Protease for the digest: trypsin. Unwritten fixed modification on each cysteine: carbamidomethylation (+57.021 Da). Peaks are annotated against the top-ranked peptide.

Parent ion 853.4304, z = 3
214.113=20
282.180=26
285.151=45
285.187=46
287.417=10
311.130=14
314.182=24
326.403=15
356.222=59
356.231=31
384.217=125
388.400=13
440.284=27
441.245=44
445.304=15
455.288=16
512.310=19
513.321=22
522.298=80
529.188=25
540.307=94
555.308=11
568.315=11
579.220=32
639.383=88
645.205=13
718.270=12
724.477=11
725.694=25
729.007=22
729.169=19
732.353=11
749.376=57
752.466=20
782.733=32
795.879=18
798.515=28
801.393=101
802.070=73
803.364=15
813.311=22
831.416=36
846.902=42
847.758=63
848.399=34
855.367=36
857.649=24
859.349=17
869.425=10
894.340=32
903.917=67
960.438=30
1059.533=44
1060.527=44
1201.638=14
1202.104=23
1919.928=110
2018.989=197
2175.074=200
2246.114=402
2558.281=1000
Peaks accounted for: 441.245: b6 | 522.298: b7-H2O | 540.307: b7 | 639.383: b8 | 752.466: b9 | 795.879: y14++ | 801.393: y7-NH3 | 847.758: precursor-NH3+++ | 903.917: y16++ | 1059.533: y19++ | 1060.527: y9 | 1919.928: y17 | 2018.989: y18 | 2175.074: y20 | 2246.114: y21 | 2558.281: precursor
Possible sequences: {"GVGVAGVVLDTTDEKGNQDEEAVKK": 0.90}
Formula: C107H180N30O42; Precursor mass error: -6.9 ppm; Explained intensity: 67%